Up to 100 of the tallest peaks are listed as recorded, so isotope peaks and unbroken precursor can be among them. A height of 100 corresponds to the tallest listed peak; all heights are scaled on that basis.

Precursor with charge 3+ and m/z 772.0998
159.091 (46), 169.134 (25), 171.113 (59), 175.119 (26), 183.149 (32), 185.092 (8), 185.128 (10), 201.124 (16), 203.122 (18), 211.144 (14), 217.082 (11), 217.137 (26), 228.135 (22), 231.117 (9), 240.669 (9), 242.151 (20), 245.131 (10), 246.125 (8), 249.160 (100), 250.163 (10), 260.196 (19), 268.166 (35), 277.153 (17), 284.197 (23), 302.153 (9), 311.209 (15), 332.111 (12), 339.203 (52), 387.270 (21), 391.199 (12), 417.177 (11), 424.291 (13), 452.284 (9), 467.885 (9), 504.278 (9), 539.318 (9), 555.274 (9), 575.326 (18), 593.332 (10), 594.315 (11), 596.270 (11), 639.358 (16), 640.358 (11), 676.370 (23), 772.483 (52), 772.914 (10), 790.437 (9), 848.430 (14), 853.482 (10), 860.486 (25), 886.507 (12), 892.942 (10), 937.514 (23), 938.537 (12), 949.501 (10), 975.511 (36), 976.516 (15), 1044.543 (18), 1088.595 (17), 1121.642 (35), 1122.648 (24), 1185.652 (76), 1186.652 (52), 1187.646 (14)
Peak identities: [(260.196, "y2"), (575.326, "y4"), (676.370, "y5"), (860.486, "y7"), (975.511, "y8"), (1088.595, "y9"), (1185.652, "y10"), (593.332, "y10++"), (277.153, "b2"), (249.160, "a2"), (242.151, "int. GLA"), (268.166, "int. IPG"), (339.203, "int. PGLA"), (417.177, "int. TWE"), (452.284, "int. PGLAL"), (539.318, "int. PGLALS"), (159.091, "Imm-W"), (250.163, "a2 13C"), (976.516, "y8 13C"), (1186.652, "y10 13C"), (1187.646, "y10 13C2")]
Sequences that fit: {"YIPGLALSWKPLN(deam)AITWEIK": "90%"}
Modified residues: deamidation on N13 | Elemental formula: C113H172N24O28 | Theoretical neutral mass: 2313.2773 Da | Intensity explained: 46% | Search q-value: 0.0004 | Protein match: Extracellular solute-binding, family 5 ABC-type transporter protein (Rmet_2496, Q1LKF3) | Protein's organism: Cupriavidus metallidurans

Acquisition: The analysed material came from Cupriavidus metallidurans CH34. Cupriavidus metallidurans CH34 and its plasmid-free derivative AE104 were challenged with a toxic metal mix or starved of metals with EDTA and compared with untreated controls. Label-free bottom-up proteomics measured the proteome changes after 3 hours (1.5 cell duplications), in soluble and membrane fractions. Recorded for this sample: medium: Tris-buffered mineral salt medium with sodium gluconate. The proteins were cleaved with trypsin. Acquisition details: instrument Orbitrap Exploris 480, fragmentation HCD.